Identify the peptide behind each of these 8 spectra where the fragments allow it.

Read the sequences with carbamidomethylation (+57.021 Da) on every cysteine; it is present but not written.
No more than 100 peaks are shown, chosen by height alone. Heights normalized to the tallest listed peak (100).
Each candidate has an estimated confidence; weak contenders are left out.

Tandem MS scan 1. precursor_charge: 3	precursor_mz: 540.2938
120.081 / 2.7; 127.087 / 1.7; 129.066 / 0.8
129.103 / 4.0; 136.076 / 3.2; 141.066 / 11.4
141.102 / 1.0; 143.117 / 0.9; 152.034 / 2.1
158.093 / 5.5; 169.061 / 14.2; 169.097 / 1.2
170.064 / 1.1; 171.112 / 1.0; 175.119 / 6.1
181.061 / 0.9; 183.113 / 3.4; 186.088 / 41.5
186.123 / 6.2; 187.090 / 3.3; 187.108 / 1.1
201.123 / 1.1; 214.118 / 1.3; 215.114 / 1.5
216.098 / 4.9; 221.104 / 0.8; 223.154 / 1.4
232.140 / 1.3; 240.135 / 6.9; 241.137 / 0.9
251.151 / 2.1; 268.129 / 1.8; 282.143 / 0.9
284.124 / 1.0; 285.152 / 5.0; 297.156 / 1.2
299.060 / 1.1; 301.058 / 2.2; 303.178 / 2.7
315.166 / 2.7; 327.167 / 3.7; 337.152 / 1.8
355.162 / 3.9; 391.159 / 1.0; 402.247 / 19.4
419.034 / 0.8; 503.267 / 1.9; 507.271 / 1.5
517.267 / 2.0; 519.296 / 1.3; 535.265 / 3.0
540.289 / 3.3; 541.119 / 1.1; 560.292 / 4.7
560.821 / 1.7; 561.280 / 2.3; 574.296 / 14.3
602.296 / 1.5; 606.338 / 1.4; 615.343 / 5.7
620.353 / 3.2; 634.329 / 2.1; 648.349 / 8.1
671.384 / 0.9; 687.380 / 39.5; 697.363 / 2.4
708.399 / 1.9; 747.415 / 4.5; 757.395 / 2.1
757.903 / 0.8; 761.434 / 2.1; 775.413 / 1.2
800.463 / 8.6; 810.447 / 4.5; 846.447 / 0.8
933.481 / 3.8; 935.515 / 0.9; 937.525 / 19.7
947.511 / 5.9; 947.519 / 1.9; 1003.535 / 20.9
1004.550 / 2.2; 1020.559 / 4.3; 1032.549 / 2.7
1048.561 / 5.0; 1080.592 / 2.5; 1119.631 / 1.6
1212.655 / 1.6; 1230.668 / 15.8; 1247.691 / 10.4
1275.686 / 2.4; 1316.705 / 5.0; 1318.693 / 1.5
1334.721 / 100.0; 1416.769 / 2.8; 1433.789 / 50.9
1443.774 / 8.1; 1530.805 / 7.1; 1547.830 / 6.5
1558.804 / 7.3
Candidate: none found

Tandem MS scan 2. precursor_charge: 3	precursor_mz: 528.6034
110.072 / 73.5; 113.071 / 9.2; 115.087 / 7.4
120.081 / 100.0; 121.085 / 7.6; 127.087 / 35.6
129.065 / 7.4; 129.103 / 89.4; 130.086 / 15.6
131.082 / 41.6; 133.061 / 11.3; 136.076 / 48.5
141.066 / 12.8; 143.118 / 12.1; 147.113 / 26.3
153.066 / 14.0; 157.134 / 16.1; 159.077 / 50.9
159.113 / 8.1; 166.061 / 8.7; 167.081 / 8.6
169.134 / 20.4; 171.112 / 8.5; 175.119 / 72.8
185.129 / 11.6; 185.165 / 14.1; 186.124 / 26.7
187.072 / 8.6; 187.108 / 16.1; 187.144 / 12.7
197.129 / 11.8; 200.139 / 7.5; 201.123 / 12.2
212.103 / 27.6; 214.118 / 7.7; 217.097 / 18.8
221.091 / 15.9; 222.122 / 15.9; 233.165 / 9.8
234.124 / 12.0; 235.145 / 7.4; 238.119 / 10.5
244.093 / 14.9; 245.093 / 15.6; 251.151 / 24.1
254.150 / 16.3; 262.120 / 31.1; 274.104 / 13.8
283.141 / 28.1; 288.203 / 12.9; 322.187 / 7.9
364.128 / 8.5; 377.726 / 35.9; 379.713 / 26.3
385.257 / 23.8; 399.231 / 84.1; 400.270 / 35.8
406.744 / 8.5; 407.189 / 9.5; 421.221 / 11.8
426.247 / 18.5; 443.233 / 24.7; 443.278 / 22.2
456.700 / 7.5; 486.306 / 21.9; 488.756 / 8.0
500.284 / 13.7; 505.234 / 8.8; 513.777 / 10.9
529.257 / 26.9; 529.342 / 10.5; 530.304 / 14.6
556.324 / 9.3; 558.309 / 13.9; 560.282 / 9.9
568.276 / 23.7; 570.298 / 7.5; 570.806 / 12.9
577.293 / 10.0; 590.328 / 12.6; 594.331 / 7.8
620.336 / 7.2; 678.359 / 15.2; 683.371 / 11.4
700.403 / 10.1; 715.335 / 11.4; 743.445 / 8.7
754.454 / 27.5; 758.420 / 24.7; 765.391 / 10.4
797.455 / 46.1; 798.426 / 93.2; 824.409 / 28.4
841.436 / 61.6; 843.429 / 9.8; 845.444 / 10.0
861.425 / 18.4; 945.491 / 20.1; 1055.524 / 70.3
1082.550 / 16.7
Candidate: ASADVNGKPWDPK[Carbamyl]R
ID confidence: fairly confident, 90%
Other candidates: -
Peak labels: 131.082 a2 | 141.066 b2-H2O | 159.077 b2 | 175.119 y1 | 212.103 b3-H2O | 421.221 y6^2 | 426.247 y3-NH3 | 443.278 y3 | 513.777 y8^2 | 570.806 y9^2 | 620.336 y10^2 | 824.409 y6-NH3 | 841.436 y6

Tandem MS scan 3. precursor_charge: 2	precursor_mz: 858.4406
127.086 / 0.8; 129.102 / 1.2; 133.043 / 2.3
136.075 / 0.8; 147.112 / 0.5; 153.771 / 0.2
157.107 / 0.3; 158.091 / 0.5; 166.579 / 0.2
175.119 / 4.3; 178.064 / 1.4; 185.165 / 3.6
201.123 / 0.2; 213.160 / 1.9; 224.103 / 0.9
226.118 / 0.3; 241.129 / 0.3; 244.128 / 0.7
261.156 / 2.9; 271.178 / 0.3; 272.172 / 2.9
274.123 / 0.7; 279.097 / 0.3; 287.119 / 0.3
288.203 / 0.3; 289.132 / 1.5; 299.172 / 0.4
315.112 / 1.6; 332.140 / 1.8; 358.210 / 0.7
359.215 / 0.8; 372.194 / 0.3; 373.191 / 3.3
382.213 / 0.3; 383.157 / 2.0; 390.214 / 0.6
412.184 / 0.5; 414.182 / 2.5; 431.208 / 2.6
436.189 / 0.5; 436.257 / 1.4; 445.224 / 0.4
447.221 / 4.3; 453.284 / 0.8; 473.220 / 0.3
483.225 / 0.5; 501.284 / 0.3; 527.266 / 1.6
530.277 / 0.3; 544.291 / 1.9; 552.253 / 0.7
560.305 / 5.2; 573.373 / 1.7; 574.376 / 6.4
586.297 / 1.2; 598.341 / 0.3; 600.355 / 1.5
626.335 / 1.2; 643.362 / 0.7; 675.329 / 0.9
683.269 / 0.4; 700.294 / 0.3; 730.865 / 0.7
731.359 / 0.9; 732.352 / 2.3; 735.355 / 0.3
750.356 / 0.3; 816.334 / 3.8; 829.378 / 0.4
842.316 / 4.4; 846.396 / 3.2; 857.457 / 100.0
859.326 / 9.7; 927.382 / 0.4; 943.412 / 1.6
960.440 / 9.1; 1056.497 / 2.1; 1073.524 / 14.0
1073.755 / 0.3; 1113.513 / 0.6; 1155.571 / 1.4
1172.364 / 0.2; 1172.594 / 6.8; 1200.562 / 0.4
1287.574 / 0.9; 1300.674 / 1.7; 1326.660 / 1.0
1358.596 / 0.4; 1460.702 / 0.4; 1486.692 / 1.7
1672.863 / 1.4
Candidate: VICK[Carbamyl]VLNNGDLGENK
ID confidence: fairly confident, 90%
Other candidates: -
Peak labels: 129.102 y1-H2O | 133.043 Imm-C(cam) | 147.112 y1 | 185.165 a2 | 213.160 b2 | 244.128 y2-NH3 | 261.156 y2 | 271.178 internal-K[Carbamyl]V | 274.123 internal-IC | 332.140 internal-CK[Carbamyl] | 373.191 b3 | 431.208 internal-CK[Carbamyl]V | 445.224 internal-ICK[Carbamyl] | 447.221 y4 | 527.266 b4-NH3 | 544.291 b4 | 560.305 y5 | 626.335 b5-NH3 | 643.362 b5 | 675.329 y6 | 732.352 y7 | 829.378 y8-NH3 | 846.396 y8 | 943.412 y9-NH3 | 960.440 y9 | 1056.497 y10-NH3 | 1073.524 y10 | 1155.571 y11-NH3 | 1172.594 y11 | 1486.692 y13-NH3

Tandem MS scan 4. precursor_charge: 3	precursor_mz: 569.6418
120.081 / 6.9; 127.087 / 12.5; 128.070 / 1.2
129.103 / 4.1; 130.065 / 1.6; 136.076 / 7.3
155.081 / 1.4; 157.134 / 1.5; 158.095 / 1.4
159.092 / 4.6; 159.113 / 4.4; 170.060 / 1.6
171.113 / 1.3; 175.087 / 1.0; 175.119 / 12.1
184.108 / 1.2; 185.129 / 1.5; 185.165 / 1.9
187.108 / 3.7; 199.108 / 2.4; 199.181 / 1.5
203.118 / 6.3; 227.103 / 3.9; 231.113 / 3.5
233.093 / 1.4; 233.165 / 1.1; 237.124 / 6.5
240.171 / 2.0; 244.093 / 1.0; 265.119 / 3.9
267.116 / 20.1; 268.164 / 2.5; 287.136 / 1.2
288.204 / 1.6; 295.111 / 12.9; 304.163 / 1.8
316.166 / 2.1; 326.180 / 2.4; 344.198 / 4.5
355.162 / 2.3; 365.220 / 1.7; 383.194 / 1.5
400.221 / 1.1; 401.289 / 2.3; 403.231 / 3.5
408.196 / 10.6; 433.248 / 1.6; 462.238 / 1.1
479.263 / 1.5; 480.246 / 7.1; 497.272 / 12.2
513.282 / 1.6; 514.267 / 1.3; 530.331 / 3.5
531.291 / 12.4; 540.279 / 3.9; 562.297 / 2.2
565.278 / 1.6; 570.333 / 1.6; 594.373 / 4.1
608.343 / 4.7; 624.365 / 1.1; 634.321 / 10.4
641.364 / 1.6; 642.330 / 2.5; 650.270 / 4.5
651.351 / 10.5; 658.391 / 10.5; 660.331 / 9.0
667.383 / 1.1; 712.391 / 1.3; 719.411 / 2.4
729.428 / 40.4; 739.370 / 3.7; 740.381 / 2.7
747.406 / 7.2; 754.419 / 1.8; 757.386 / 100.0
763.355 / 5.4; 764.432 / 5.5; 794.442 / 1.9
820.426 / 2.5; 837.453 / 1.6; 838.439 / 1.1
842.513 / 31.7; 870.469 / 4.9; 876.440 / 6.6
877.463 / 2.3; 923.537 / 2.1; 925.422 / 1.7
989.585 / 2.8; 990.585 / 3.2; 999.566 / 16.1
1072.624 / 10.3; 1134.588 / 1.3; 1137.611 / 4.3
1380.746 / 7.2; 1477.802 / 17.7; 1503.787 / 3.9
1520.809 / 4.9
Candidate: VSPPGLDK[Carbamyl]LPEQVER
ID confidence: fairly confident, 85%
Other candidates: -
Peak labels: 158.095 y1-NH3 | 159.113 a2 | 175.119 y1 | 187.108 b2 | 268.164 internal-PGL | 287.136 y2-NH3 | 304.163 y2 | 355.162 internal-PEQ | 365.220 internal-PPGL | 383.194 internal-PGLD | 400.221 internal-LDK[Carbamyl] | 403.231 y3 | 480.246 internal-PPGLD | 497.272 internal-DK[Carbamyl]LP | 513.282 y4-H2O | 514.267 y4-NH3 | 531.291 y4 | 651.351 internal-PPGLDK[Carbamyl] | 660.331 y5 | 667.383 internal-PGLDK[Carbamyl]L | 739.370 y6-H2O | 740.381 y6-H2O+i | 757.386 y6 | 820.426 b8-NH3 | 837.453 b8 | 870.469 y7 | 1503.787 y13-NH3 | 1520.809 y13

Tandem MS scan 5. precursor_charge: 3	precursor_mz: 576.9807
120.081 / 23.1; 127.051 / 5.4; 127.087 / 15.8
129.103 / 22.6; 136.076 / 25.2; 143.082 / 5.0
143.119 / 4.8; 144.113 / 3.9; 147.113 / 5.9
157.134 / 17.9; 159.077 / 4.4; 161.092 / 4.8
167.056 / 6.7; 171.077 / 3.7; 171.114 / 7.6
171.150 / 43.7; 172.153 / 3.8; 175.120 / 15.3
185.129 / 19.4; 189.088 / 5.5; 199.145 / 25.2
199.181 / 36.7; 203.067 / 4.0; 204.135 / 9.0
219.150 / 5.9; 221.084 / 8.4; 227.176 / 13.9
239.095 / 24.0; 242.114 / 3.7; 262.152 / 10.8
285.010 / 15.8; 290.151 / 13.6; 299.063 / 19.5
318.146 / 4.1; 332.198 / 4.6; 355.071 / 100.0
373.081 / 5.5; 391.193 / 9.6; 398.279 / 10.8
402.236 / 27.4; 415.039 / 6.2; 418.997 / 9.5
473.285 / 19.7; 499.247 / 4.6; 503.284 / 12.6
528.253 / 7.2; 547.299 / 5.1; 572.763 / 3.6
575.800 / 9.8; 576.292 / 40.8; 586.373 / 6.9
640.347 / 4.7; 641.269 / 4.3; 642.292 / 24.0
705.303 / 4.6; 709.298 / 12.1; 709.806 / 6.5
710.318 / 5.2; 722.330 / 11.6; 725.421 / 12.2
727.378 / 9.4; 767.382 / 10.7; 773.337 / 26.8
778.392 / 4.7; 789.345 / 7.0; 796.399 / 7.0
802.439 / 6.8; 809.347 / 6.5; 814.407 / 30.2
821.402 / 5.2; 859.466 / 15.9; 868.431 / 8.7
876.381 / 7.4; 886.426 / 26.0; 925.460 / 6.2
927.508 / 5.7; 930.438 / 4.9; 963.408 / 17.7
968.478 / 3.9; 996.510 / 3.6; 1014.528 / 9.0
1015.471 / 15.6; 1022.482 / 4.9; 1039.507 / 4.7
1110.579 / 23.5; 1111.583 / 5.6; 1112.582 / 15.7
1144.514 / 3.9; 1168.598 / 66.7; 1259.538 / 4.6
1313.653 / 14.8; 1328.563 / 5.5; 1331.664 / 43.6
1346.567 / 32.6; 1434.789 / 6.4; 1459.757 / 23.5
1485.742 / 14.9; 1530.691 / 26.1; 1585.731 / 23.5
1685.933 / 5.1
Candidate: LLK[Carbamyl]YGPSLSSHTPTGK
ID confidence: fairly confident, 90%
Other candidates: -
Peak labels: 129.103 y1-H2O | 136.076 Imm-Y | 147.113 y1 | 199.181 a2 | 204.135 y2 | 227.176 b2 | 242.114 internal-GPS | 318.146 internal-YGP | 398.279 b3 | 402.236 y4 | 499.247 y10-NH3^2 | 503.284 y5 | 640.347 y6 | 727.378 y7 | 796.399 y8-H2O | 814.407 y8 | 996.510 y10-H2O | 1014.528 y10 | 1168.598 y12 | 1313.653 y13-H2O | 1331.664 y13 | 1485.742 y14-NH3

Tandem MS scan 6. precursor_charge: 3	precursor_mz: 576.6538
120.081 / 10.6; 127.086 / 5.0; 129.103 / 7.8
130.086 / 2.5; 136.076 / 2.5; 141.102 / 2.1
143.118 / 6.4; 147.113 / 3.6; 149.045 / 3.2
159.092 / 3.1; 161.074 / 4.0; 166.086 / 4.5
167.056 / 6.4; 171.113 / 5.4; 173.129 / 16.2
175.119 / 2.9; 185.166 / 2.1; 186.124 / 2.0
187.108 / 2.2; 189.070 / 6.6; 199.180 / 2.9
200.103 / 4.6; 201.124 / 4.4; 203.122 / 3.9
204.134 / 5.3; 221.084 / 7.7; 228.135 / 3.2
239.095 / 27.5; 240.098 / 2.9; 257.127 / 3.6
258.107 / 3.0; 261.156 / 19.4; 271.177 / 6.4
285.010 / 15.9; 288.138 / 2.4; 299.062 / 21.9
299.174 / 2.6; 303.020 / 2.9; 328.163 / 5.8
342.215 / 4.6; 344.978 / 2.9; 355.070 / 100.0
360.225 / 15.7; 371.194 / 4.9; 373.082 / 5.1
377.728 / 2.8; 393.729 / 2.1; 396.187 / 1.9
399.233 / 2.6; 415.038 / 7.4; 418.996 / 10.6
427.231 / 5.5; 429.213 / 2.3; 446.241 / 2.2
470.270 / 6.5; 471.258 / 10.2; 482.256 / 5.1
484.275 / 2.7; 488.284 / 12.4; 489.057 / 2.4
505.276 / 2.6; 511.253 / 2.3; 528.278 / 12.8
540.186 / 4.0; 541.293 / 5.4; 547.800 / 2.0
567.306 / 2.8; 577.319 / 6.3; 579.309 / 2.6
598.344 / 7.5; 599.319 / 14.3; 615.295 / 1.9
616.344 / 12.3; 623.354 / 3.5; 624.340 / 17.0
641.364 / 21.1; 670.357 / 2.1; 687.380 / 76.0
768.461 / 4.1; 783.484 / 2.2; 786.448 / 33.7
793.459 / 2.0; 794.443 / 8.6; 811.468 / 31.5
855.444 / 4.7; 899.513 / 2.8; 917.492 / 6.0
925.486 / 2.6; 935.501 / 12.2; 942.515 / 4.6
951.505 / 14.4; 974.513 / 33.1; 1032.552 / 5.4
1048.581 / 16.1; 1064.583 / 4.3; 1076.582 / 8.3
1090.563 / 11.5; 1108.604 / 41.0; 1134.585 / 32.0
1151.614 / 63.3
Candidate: [Carbamyl]-VKAGELIGMVAQQVGGK
ID confidence: tentative, 45%
Other candidates: VK[Carbamyl]AGELIGMVAQQVGGK - tentative, 45%
Peak labels for the first candidate: 127.086 b2-H2O^2 | 129.103 y1-H2O | 130.086 y1-NH3 | 147.113 y1 | 186.124 y2-H2O | 187.108 y2-NH3 | 204.134 y2 | 240.098 internal-AGE-H2O | 258.107 internal-AGE | 261.156 y3 | 271.177 b2 | 288.138 internal-GMV | 299.174 internal-VAQ | 328.163 internal-AQQ | 342.215 b3 | 360.225 y4 | 371.194 internal-AGEL | 377.728 b7^2 | 393.729 y8^2 | 399.233 b4 | 427.231 internal-VAQQ | 471.258 y5-NH3 | 488.284 y5 | 511.253 b5-NH3 | 528.278 b5 | 547.800 b11-H2O^2 | 599.319 y6-NH3 | 616.344 y6 | 623.354 b6-H2O | 624.340 b6-NH3 | 641.364 b6 | 670.357 y7-NH3 | 687.380 y7 | 786.448 y8 | 793.459 b8-H2O | 794.443 b8-NH3 | 811.468 b8 | 917.492 y9 | 925.486 b9-NH3 | 942.515 b9 | 974.513 y10

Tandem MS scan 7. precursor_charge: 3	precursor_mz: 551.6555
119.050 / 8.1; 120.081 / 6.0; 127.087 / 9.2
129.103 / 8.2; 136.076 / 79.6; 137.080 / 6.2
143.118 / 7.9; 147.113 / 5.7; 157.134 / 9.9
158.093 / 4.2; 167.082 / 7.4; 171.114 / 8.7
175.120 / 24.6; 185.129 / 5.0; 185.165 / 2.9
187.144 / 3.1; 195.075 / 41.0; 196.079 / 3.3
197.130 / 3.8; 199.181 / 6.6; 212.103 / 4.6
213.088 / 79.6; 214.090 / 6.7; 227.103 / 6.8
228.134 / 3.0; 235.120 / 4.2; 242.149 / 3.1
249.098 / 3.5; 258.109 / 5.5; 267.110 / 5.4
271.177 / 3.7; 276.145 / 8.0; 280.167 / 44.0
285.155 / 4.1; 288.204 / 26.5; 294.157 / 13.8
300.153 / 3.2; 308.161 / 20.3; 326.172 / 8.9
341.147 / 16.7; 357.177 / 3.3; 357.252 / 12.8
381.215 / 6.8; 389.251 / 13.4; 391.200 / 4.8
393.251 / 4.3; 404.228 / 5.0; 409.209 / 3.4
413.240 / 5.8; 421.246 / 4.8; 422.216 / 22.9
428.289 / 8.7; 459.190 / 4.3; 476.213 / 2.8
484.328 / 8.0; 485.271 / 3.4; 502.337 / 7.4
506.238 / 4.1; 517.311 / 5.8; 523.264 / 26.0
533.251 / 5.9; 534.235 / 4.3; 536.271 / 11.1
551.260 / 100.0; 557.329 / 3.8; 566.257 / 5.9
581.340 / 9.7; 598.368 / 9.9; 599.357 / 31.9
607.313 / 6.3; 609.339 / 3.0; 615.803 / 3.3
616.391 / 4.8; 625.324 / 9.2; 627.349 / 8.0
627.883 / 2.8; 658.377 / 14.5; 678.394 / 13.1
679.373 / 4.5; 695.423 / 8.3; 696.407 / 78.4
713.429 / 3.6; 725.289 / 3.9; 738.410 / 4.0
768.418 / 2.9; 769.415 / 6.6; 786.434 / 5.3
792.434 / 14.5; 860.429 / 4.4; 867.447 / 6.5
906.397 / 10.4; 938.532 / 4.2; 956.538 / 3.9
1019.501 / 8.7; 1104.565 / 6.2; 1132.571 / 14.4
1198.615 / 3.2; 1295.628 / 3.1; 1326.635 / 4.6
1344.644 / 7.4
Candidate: ALEK[Carbamyl]IVGLQTEAPLK
ID confidence: doubtful, 20%
Other candidates: [Carbamyl]-ALEKIVGLQTEAPLK - doubtful, 15%
Peak labels for the first candidate: 129.103 y1-H2O | 147.113 y1 | 157.134 a2 | 185.129 b2 | 357.252 y3 | 428.289 y4 | 485.271 b4 | 557.329 y5 | 581.340 b5-NH3 | 598.368 b5 | 658.377 y6 | 768.418 y7-H2O | 769.415 y7-NH3 | 786.434 y7 | 938.532 y9-H2O | 956.538 y9

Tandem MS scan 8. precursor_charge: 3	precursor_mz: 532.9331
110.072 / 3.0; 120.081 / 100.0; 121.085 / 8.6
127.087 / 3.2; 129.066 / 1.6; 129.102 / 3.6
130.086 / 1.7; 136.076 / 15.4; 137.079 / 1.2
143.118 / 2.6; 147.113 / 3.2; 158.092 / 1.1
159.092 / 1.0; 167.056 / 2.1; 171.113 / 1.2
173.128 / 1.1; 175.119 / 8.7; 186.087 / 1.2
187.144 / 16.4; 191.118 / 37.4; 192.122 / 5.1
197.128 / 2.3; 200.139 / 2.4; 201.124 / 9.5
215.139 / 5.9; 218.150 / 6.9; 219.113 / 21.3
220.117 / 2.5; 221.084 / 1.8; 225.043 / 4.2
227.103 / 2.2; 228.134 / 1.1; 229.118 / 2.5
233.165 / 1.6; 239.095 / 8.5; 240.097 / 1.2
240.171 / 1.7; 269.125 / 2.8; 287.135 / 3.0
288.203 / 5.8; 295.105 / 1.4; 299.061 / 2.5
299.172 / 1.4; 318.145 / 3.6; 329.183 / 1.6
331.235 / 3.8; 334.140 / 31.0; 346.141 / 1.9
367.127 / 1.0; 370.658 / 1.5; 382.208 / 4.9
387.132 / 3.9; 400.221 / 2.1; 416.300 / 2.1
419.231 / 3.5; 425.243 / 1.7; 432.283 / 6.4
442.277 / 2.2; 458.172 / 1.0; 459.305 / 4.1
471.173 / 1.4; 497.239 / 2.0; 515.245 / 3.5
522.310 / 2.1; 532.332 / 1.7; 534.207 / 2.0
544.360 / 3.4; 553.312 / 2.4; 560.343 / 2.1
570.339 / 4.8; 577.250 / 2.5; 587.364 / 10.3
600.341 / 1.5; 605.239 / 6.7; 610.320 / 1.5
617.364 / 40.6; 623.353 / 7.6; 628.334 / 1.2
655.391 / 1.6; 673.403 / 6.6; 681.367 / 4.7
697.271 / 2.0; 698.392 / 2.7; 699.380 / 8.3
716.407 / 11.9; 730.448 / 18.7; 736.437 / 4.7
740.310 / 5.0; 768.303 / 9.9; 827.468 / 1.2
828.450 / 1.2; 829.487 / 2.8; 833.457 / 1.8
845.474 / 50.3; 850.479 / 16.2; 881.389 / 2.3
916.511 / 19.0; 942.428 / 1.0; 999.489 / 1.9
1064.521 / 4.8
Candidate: APECFYIEQK[Carbamyl]LR
ID confidence: fairly confident, 90%
Other candidates: -
Peak labels: 120.081 Imm-F | 121.085 Imm-F+i | 136.076 Imm-Y | 137.079 Imm-Y+i | 158.092 y1-NH3 | 175.119 y1 | 288.203 y2 | 387.132 internal-PEC | 442.277 y3-NH3 | 458.172 b4 | 459.305 y3 | 471.173 internal-CFY | 570.339 y4-NH3 | 587.364 y4 | 605.239 b5 | 697.271 internal-PECFY | 698.392 y5-H2O | 699.380 y5-NH3 | 716.407 y5 | 740.310 a6 | 768.303 b6 | 829.487 y6 | 881.389 b7

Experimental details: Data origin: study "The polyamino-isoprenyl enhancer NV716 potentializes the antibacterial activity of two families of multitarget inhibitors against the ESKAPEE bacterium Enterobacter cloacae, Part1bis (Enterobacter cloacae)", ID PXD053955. Species of origin: Enterobacter cloacae. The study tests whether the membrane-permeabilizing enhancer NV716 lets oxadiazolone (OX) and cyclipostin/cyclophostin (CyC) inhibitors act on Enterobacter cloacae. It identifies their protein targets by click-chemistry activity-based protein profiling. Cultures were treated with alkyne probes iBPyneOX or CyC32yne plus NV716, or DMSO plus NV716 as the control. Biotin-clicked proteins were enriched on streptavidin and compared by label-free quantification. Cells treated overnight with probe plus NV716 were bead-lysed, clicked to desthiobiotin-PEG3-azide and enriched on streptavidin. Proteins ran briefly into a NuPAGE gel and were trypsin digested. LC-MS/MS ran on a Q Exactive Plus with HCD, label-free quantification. Peptides were produced with trypsin as the protease. Run on Q Exactive Plus. Fragments with a clear isotope pattern were recalculated as singly charged ions.